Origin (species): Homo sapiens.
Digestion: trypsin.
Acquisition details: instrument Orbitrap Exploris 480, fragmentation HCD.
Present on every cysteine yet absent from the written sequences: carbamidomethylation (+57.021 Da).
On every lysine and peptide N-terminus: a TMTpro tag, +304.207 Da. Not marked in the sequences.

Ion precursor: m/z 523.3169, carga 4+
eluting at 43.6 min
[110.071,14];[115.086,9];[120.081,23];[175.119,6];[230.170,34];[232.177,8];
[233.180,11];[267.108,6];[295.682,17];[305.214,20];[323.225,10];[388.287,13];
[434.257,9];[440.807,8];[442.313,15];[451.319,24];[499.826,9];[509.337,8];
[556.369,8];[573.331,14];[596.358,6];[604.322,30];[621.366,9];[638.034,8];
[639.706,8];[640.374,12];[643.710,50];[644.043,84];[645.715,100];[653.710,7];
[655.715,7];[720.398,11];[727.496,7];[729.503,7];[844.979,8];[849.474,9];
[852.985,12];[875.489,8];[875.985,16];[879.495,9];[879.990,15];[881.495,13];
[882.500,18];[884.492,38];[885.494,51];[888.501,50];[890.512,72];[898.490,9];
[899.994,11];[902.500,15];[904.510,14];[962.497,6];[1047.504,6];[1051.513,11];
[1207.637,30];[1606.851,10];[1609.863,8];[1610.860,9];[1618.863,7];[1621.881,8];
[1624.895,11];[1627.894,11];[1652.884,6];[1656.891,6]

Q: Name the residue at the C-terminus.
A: Lysine (K)

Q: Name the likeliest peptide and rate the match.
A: ERFQNLDKK 99%

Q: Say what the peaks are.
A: y1 451.319; y2++ 442.313; y3++ 499.826; y4++ 556.369; b1 434.257; b2++ 295.682; b7 1207.637; b7++ 604.322; b2-NH3 573.331; b3-NH3 720.398; b5-NH3 962.497; Imm-F 120.081; intact tag 305.214